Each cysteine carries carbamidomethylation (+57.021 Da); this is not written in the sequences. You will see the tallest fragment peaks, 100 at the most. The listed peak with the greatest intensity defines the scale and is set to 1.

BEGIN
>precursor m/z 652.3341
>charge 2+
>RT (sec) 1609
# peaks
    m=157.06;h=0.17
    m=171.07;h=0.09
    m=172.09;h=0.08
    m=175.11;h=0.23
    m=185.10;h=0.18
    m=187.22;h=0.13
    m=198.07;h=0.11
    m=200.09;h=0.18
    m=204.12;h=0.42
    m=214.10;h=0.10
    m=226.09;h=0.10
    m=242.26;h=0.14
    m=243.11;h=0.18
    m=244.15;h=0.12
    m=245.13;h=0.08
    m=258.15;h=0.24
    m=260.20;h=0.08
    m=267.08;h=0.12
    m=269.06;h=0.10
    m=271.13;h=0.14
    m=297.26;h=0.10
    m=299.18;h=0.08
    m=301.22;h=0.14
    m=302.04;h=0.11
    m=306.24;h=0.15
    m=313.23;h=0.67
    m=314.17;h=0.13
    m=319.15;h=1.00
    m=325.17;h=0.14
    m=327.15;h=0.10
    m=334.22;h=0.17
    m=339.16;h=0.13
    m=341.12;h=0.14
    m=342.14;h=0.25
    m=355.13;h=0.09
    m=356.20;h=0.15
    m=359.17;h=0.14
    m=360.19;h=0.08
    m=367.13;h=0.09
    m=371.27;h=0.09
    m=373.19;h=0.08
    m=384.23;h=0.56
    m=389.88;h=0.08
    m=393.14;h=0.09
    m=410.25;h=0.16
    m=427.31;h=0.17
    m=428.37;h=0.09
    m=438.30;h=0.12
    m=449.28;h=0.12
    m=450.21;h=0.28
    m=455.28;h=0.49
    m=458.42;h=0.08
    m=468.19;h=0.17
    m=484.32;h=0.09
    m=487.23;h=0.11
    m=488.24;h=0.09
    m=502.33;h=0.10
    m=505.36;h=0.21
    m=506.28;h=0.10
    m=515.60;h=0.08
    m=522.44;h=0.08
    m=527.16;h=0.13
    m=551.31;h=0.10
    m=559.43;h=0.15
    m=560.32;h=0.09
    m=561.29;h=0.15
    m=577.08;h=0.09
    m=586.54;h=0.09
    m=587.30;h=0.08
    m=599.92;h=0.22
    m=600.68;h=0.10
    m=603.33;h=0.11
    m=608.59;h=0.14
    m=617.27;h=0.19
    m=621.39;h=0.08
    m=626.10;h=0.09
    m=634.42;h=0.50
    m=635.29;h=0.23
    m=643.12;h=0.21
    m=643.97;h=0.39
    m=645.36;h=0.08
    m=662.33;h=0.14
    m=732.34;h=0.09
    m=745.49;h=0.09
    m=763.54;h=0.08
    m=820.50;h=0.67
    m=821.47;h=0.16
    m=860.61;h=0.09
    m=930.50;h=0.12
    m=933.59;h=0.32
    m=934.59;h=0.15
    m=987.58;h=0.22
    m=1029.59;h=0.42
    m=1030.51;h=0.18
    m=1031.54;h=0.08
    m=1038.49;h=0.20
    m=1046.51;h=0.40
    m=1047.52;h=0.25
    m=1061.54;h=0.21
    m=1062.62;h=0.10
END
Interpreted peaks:
175.11	y1+ +R
561.29	y5+
662.33	y6+ +T
763.54	y7+ +T
820.50	y8+ +G
933.59	y9+ +L
1061.54	y10+ +Q
243.11	b3+ +NGA
371.27	b4+ +Q
484.32	b5+ +L
645.36	y6-NH3+
373.19	y7-H2O++
226.09	b3-NH3+
821.47	y8+ isotope
934.59	y9+ isotope
1062.62	y10+ isotope
Candidates:
#1 NGAQLGTTGESLR - confident, 99%
Formula: C52H90N18O21 | Calculated mass: 1302.6528 Da | Precursor mass error: +0.7 ppm | Explained intensity: 16% | Bond coverage: 7 of 12 | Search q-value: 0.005 | Order not fixed by the main ion series: N1-A3, G9-L12

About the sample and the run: The sample: organism: enrichment culture (Acetobacterium wieringae and Comamonas sp.); material: cells; medium: H2/bicarbonate minimal medium; treatment: isoprene; time: 10 days. Enzyme: trypsin. Measured on Orbitrap Fusion Lumos (HCD). Low-resolution MS/MS; allow 0.5 m/z on fragment masses.